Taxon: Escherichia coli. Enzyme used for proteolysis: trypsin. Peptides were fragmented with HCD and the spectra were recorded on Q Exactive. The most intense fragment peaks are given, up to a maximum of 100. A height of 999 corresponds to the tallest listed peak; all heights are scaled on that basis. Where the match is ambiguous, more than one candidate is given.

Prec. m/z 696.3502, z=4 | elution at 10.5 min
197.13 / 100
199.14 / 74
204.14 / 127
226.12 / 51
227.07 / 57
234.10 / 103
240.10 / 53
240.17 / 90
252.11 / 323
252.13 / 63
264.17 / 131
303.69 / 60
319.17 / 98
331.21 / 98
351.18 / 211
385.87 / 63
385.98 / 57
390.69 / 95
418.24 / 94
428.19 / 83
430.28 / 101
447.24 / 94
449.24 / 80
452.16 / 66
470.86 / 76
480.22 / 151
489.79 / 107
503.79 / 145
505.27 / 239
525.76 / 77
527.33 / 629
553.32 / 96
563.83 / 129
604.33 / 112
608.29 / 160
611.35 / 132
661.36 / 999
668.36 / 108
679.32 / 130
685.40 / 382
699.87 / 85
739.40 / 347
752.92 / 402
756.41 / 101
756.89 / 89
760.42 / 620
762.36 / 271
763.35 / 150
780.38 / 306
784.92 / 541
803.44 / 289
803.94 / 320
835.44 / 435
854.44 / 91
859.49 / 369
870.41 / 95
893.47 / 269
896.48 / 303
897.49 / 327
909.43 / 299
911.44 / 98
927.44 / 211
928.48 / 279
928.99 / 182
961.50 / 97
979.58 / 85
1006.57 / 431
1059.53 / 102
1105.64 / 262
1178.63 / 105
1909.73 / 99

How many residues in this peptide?
26 amino acid residues.

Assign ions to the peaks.
y3: 331.21
y4: 430.28
y5: 527.33
y5++: 264.17
y7: 685.40
y9: 897.49
y9++: 449.24
y13++: 699.87
y14++: 756.41
y15++: 784.92
y16++: 835.44
y17++: 928.48
y18+++: 668.36
b3: 252.11
b4: 351.18
b5: 480.22
b6: 608.29
b7: 679.32
b8: 780.38
b8++: 390.69
b9: 927.44
y6-NH3: 611.35
y12-CH4SO: 1178.63
y15-CH4SO++: 752.92
y16-CH4SO++: 803.44
y17-CH4SO++: 896.48
b3-H2O: 234.10
b8-H2O: 762.36
b8-NH3: 763.35
b9-H2O: 909.43
int. PV: 197.13
int. VV: 199.14
y16-CH4SO++ M+1: 803.94

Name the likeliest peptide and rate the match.
GGHVEQATFWTGLRPM(+15.99)TPDGTPVVGR
Confidence: 0.98

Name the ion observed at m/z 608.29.
m/z: 608.29 | Ion: b6 | Description: the first 6 residues (GGHVEQ), charge 1+

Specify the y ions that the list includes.
y3, y4, y5, y7, y9, y13, y14, y15, y16, y17 and y18.

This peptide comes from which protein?
D-amino acid dehydrogenase (dadA, P0A6J7), residues 342 to 367.